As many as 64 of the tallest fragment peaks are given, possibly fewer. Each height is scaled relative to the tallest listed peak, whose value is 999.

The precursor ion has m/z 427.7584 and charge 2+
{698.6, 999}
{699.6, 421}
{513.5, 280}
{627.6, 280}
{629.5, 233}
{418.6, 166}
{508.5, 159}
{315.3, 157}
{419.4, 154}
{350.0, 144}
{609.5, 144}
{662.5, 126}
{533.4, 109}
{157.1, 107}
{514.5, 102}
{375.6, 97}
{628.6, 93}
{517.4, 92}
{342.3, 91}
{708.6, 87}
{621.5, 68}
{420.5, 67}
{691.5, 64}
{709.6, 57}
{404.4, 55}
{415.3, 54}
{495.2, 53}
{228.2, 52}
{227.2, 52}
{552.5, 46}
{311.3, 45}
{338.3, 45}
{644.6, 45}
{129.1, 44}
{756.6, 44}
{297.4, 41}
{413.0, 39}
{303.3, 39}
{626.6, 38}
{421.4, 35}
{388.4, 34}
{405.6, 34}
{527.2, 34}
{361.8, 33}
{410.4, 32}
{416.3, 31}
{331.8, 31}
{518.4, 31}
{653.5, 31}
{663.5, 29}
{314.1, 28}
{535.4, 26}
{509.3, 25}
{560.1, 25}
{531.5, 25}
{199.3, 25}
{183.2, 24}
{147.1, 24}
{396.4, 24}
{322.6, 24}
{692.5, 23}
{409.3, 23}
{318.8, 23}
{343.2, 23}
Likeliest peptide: GVANPIGVK
Probability: 99%
PTMs: none
Calculated mass: 853.5022 Da
Precursor error: +0.1 ppm
Share of listed intensity explained: 52%
Bonds covered: 6 of 8
Order taken from the database: G1-V2, P5-I6
Fragment ions: 157.1 b_2 | 303.3 y_3 | 342.3 b_4 | 350.0 y_7++ | 513.5 y_5 | 514.5 y_5 isotope | 535.4 b_6-NH3 | 552.5 b_6 | 609.5 b_7 | 627.6 y_6 | 628.6 y_6 isotope | 691.5 b_8-NH3 | 692.5 b_8-NH3 isotope | 698.6 y_7 | 699.6 y_7 isotope | 708.6 b_8

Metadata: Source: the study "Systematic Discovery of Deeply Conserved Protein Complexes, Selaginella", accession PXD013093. The sample derives from Selaginella moellendorffii. Sample details: run type: fraction series; material: green tissue; extract: native protein extract, size exclusion chromatography; fraction: SEC fraction 20. Protease used: trypsin. Instrument used: Orbitrap Fusion Lumos. Fragment masses are of low resolution, good to about 0.5 m/z.